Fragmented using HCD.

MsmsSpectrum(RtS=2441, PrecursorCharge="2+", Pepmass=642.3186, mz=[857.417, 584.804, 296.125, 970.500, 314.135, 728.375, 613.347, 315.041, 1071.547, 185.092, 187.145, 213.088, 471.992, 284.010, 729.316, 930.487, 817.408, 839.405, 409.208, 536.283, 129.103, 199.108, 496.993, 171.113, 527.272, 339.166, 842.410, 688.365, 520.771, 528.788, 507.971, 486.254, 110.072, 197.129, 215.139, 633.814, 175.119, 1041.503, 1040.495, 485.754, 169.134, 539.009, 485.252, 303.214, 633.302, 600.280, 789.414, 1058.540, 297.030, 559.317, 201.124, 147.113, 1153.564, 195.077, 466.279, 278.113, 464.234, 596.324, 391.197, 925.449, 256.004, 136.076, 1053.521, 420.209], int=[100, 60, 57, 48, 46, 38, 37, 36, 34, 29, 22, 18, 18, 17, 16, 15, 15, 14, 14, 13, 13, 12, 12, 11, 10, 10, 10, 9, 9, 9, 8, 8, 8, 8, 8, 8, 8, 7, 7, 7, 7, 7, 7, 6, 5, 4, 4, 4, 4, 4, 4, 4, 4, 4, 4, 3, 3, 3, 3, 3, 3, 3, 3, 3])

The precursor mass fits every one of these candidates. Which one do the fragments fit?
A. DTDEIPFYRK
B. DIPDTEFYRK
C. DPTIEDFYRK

Result: C, DPTIEDFYRK.

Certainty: firm, 99%
What each peak is:
129.10,y1-H2O
136.08,imm Y
147.11,y1
171.11,int(PT-CO)
185.09,a2
187.15,int(TI-CO)
195.08,b2-H2O
197.13,int(TI-H2O)
199.11,int(PT)
213.09,b2
215.14,int(TI)
296.13,b3-H2O
303.21,y2
314.14,b3
409.21,b4-H2O
420.21,y6-H2O(2+)
466.28,y3
485.75,y7(2+)
486.25,y7(2+)+i
527.27,y8-H2O(2+)
536.28,y8(2+)
584.80,y9(2+)
596.32,y4-NH3
613.35,y4
728.38,y5
839.41,y6-H2O
857.42,y6
970.50,y7
1071.55,y8